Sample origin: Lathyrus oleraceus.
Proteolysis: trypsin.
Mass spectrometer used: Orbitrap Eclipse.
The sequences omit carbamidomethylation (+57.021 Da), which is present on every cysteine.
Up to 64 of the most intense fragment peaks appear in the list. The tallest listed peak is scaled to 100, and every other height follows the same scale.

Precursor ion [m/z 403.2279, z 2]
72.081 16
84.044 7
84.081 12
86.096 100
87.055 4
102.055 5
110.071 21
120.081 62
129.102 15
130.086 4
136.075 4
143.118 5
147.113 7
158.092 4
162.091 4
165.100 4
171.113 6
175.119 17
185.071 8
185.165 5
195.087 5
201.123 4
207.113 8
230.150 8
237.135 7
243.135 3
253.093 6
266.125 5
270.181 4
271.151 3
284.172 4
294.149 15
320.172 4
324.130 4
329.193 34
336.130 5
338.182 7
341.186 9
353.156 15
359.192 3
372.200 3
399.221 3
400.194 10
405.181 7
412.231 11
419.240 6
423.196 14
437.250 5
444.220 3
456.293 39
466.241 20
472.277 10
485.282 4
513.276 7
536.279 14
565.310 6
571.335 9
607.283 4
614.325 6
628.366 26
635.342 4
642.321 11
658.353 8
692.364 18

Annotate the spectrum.
V immonium 72.08, E-H2O immonium 84.04, K-NH3 immonium 84.08, L/I immonium 86.10, E immonium 102.06, y1-H2O 129.10, y1-NH3 130.09, a2 143.12, y1 147.11, b2 171.11, y2-CH4SO 230.15, b3 270.18, y2 294.15, y3-CH4SO 359.19, internal GVLE 399.22, y3-H2O 405.18, y3 423.20, y4-CH4SO 472.28, y4 536.28, y6-CH4SO 628.37, y5 635.34, y6 692.36

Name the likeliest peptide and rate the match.
IGVLEM[Oxidation]K
Certainty: secure, 99%
Next best: none close

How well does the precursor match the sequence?
Since the calculated m/z is 403.2280, the error works out to -0.3 ppm.

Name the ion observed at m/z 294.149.
Ion: y2. m/z: 294.149. Corresponds to the last 2 residues (MK), charge 1+.

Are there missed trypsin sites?
No missed sites.

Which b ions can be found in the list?
b2 and b3.